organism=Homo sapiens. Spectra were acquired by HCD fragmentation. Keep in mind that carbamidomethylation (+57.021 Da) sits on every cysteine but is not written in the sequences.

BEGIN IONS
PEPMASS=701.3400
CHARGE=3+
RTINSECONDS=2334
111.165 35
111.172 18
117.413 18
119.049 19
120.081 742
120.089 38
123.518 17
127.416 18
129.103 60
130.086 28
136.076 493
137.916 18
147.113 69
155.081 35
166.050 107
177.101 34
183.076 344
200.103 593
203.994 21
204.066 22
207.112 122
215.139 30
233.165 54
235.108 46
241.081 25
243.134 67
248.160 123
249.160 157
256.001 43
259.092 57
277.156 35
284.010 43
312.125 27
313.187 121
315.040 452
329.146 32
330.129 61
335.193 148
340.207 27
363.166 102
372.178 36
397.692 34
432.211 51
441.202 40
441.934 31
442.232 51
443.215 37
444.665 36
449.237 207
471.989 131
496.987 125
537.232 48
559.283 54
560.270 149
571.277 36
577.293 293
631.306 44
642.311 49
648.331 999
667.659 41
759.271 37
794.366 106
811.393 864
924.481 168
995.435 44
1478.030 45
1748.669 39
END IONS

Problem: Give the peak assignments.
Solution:
m/z 147.11: y1
m/z 248.16: y2
m/z 335.19: y3
m/z 449.24: y4
m/z 577.29: y5
m/z 648.33: y6
m/z 811.39: y7
m/z 924.48: y8
m/z 200.10: b2
m/z 313.19: b3
m/z 442.23: b4
m/z 571.28: b5
m/z 642.31: b6
m/z 129.10: y1-18
m/z 130.09: y1-17
m/z 432.21: y4-17
m/z 559.28: y5-18
m/z 560.27: y5-17
m/z 631.31: y6-17
m/z 794.37: y7-17
m/z 397.69: y7-17(2+)
m/z 183.08: b2-17
m/z 207.11: internal-YA-28
m/z 215.14: internal-LE-28
m/z 235.11: internal-YA
m/z 241.08: internal-EE-18
m/z 243.13: internal-LE
m/z 249.16: internal-LY-28
m/z 259.09: internal-EE
m/z 277.16: internal-LY
m/z 330.13: internal-EEA
m/z 363.17: internal-YAQ
m/z 372.18: internal-LEE
m/z 443.22: internal-LEEA
m/z 120.08: immonium F
m/z 136.08: immonium Y

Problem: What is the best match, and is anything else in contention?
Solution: AQLEEASSTGGFLYAQNSTK (99%)

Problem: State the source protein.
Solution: Kv channel-interacting protein 4 (KCNIP4, Q6PIL6), residues 11 to 30.

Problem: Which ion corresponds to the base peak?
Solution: At m/z 648.331: y6, corresponding to the last 6 residues (AQNSTK), charge 1+.